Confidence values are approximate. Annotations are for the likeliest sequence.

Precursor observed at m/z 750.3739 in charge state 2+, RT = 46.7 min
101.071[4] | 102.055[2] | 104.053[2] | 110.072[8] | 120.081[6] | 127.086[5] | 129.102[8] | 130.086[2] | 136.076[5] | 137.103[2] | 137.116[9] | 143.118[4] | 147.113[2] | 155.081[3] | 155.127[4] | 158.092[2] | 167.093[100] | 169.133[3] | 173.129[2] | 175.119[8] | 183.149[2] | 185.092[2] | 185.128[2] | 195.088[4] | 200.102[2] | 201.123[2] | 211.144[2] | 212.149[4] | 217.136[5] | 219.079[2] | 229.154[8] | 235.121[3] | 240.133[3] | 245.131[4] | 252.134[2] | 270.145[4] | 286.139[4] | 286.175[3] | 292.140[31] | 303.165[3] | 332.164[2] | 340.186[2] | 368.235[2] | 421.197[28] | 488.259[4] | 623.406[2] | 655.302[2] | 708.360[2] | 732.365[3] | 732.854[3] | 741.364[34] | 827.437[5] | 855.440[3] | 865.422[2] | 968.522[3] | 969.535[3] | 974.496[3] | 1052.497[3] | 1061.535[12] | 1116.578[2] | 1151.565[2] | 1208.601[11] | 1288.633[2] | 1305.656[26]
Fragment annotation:
  175.119 y1 +R
  488.259 y4 +NQA
  827.437 y7 +PLE
  974.496 y8 +F
  1061.535 y9 +S
  1208.601 y10 +F
  1305.656 y11 +P
  292.140 b2 +H(cam)P
  158.092 y1-NH3
  1288.633 y11-NH3
  421.197 b3-H2O
  655.302 b5-H2O
  167.093 a1
  741.364 precursor-H2O(2+)
  183.149 int. PL-CO
  200.102 int. QA
  211.144 int. PL
  340.186 int. PLE
  101.071 Imm-Q
  102.055 Imm-E
  110.072 Imm-H
  120.081 Imm-F
Peptide: H(cam)PFSFPLENQAR
Assignment confidence: 55%
Not ruled out: (cam)-HPFSFPLENQAR 30%
Same sequence; the site is what is uncertain.
Observed mass: 1498.733 Da

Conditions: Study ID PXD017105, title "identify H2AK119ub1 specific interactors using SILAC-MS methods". The sample was sourced from Homo sapiens. The study seeks nuclear proteins that bind specifically to nucleosomes carrying H2A lysine 119 monoubiquitination. Immobilised unmodified H2A or H2AK119ub1 mononucleosomes were incubated with SILAC light or heavy 293T nuclear extracts, and the pull-downs were combined and analysed in forward and label-swapped reverse experiments, each in duplicate. The sample: strain: HEK293T; material: nuclear extract pull-down; extract: mononucleosome pull-down, in-gel digest; bait: H2AK119ub1 mononucleosome and unmodified H2A mononucleosome mixed. Enzyme: trypsin. How were the spectra acquired? On Q Exactive, using HCD.